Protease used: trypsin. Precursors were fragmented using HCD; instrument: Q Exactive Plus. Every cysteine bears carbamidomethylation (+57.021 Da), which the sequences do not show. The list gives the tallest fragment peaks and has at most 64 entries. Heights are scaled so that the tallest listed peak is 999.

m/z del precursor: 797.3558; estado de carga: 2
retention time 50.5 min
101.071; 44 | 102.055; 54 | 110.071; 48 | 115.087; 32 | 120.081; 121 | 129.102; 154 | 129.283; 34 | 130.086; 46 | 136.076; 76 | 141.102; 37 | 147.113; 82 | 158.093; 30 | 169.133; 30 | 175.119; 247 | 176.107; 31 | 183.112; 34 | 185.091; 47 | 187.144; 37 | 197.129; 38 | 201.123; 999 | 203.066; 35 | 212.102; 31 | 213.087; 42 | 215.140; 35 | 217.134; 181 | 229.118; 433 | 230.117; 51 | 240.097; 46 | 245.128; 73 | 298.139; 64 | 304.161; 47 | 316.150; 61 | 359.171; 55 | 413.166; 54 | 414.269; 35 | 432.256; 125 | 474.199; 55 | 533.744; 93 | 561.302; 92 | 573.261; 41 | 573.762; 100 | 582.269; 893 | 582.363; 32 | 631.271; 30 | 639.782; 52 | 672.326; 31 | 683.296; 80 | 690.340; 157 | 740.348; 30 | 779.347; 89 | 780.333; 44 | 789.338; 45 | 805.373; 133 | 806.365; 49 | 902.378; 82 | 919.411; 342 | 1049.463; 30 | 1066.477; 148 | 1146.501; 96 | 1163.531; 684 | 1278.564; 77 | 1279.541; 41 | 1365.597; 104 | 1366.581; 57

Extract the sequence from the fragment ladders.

The precursor at m/z 797.3558 with charge 2+ has a neutral mass of 1592.697 Da.

y ions: C-terminus first, starting mass water plus a proton (19.018):
y1 175.119: +156.101 = R
y2 304.161: +129.042 = E
y3 432.256: +128.095 = K
y4 561.302: +129.046 = E
y5 690.340: +129.038 = E
y6 805.373: +115.033 = D
y7 919.411: +114.038 = N
y8 1066.477: +147.066 = F
y9 1163.531: +97.054 = P
y10 1278.564: +115.033 = D
y11 1365.597: +87.033 = S
MH+ - last y ion: 228.11 = perhaps D + L/I, or E + V, or M + P (order unknown)

b-ion series, N-terminus onward, starting at 1.007 (a proton):
b2 229.118: +228.111 = perhaps D + L/I, or E + V, or M + P (order unknown)
b3 316.150: +87.032 = S
b ion 789.338: +473.188 = residues left unassigned

Together the steps give {228.111}SDPFNDEEKER, with each open stretch written as its mass.

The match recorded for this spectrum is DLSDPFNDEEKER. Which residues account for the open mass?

- DL: calculated 228.111, observed 228.111
Its calculated mass is 1592.695 Da, and the precursor gives 1592.697.

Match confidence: 99%
Assignments: 102.055 E immonium | 120.081 F immonium | 158.093 y1-NH3 | 175.119 y1 | 185.091 internal DP-CO | 201.123 a2 | 203.066 internal SD | 213.087 internal DP | 217.134 internal PF-CO | 229.118 b2 | 245.128 internal PF | 298.139 b3-H2O | 304.161 y2 | 316.150 b3 | 359.171 internal PFN | 413.166 b4-H2O | 432.256 y3 | 474.199 internal DPFN | 533.744 y8 2+ | 561.302 y4 | 573.261 y9-H2O 2+ | 582.269 y9 2+ | 631.271 y10-NH3 2+ | 639.782 y10 2+ | 672.326 y5-H2O | 683.296 y11 2+ | 690.340 y5 | 789.338 b7 | 805.373 y6 | 902.378 y7-NH3 | 919.411 y7 | 1066.477 y8 | 1146.501 y9-NH3 | 1163.531 y9 | 1278.564 y10 | 1365.597 y11